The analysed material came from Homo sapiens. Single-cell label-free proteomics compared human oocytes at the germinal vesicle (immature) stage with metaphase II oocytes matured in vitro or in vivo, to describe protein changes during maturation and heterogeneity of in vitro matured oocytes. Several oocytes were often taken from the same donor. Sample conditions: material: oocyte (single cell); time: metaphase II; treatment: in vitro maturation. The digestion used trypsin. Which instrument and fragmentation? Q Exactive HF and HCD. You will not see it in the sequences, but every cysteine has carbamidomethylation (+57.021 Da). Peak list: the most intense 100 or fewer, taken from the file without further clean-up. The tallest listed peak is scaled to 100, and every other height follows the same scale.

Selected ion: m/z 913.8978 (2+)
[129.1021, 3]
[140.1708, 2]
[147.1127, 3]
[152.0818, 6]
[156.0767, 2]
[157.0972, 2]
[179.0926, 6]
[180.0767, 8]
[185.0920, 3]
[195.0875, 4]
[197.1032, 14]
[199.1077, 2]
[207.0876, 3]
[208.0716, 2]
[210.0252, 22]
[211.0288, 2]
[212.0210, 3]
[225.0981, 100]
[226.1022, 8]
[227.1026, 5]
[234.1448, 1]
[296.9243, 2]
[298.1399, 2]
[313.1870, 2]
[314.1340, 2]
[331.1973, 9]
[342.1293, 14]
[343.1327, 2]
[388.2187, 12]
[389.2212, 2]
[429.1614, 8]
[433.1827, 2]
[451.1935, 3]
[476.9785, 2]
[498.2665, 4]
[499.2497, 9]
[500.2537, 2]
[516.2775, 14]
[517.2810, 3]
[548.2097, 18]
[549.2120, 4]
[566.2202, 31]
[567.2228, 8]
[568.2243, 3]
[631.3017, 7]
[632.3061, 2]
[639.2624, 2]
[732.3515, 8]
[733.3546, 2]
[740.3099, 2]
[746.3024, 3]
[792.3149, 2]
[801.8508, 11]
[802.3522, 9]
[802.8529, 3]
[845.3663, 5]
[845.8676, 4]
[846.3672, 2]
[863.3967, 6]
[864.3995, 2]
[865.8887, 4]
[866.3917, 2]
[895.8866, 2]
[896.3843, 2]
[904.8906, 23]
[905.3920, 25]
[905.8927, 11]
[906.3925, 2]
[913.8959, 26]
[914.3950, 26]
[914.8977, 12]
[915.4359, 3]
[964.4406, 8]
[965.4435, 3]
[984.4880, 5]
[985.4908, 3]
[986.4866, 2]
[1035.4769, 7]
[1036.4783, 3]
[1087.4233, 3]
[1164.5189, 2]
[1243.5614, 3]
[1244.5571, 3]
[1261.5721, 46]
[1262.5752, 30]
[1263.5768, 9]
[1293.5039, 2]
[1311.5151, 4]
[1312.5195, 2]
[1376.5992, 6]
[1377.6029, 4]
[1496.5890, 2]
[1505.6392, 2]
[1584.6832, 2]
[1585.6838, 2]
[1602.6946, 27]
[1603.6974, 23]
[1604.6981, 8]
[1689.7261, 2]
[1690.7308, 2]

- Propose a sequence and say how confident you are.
  1. HSPEDPEATMTDQGPSK (firm, 99%)

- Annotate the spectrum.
  147.11: y1
234.14: y2
331.20: y3
388.22: y4
516.28: y5
631.30: y6
732.35: y7
863.40: y8
964.44: y9
1035.48: y10
1164.52: y11
1261.57: y12
1376.60: y13
1505.64: y14
1602.69: y15
801.85: y15++
1689.73: y16
845.37: y16++
225.10: b2
451.19: b4
566.22: b5
792.31: b7
1311.52: b12
1496.59: b14
129.10: y1-H2O
313.19: y3-H2O
498.27: y5-H2O
499.25: y5-NH3
1243.56: y12-H2O
1584.68: y15-H2O
207.09: b2-H2O
433.18: b4-H2O
548.21: b5-H2O
1293.50: b12-H2O
197.10: a2
904.89: prec-H2O++
913.90: prec++
157.10: SP-CO internal
185.09: SP internal
199.11: PE-CO internal
227.10: PE internal
298.14: PEA internal
314.13: SPE internal
342.13: PED internal
429.16: SPED internal
568.22: PEDPE internal
639.26: PEDPEA internal
226.10: b2 M+1
343.13: PED internal M+1
389.22: y4 M+1
500.25: y5-NH3 M+1
517.28: y5 M+1
549.21: b5-H2O M+1
567.22: b5 M+1
632.31: y6 M+1
733.35: y7 M+1
802.35: y15++ M+1
802.85: y15++ M+2
845.87: y16++ M+1
846.37: y16++ M+2
864.40: y8 M+1
905.39: prec-H2O++ M+1
905.89: prec-H2O++ M+2
906.39: prec-H2O++ M+3
914.40: prec++ M+1
914.90: prec++ M+2
965.44: y9 M+1
1036.48: y10 M+1
1244.56: y12-H2O M+1
1262.58: y12 M+1
1263.58: y12 M+2
1312.52: b12 M+1
1377.60: y13 M+1
1585.68: y15-H2O M+1
1603.70: y15 M+1
1604.70: y15 M+2
1690.73: y16 M+1

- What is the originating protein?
  NACHT, LRR and PYD domains-containing protein 5 (NLRP5, P59047), residues 149 to 165.

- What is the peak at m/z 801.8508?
  The ion y15++ gives the peak at m/z 801.8508; it corresponds to the last 15 residues (PEDPEATMTDQGPSK), charge 2+.

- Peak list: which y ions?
  y1, y2, y3, y4, y5, y6, y7, y8, y9, y10, y11, y12, y13, y14, y15 and y16.

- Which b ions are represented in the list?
  b2, b4, b5, b7, b12 and b14.